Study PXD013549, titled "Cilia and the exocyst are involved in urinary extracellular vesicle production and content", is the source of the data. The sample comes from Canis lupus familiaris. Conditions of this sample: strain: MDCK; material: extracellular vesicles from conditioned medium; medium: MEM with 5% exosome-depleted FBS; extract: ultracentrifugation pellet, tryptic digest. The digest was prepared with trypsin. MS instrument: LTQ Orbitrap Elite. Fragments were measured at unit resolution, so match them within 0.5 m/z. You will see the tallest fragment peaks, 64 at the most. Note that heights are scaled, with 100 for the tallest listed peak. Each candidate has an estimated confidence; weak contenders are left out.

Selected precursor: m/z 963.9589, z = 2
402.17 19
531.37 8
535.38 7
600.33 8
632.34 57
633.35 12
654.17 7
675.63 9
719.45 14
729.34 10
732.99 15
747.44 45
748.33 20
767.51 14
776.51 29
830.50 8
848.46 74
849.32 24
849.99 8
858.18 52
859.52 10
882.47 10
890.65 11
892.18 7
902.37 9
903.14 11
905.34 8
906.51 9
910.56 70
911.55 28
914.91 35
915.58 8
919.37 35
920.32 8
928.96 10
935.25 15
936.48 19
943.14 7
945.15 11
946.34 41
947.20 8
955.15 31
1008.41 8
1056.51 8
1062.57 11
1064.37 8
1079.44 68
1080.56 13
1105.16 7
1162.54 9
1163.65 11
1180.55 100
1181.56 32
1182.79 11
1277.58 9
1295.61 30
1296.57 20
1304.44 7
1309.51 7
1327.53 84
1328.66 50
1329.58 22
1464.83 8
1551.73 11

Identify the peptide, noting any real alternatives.
- VIYSHFTC(cam)ATDTENIR, probability 99%

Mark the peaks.
  402.17 y3
  531.37 y4
  600.33 b5
  632.34 y5
  633.35 y5 M+1
  719.45 a6
  729.34 b6-H2O or y6-H2O
  732.99 y12^2
  747.44 b6 or y6
  767.51 y13-H2O^2
  776.51 y13^2
  830.50 b7-H2O or y7-H2O
  848.46 y7 or b7
  858.18 y14^2
  902.37 y8-NH3
  905.34 y15-H2O^2
  914.91 y15^2
  919.37 y8
  920.32 y8 M+1
  955.15 prec-H2O^2
  1008.41 b8
  1079.44 y9
  1080.56 y9 M+1
  1162.54 b10-H2O or y10-H2O
  1180.55 y10
  1181.56 y10 M+1
  1277.58 b11-H2O
  1295.61 b11
  1296.57 b11 M+1
  1309.51 y11-H2O
  1327.53 y11
  1328.66 y11 M+1
  1464.83 y12
  1551.73 y13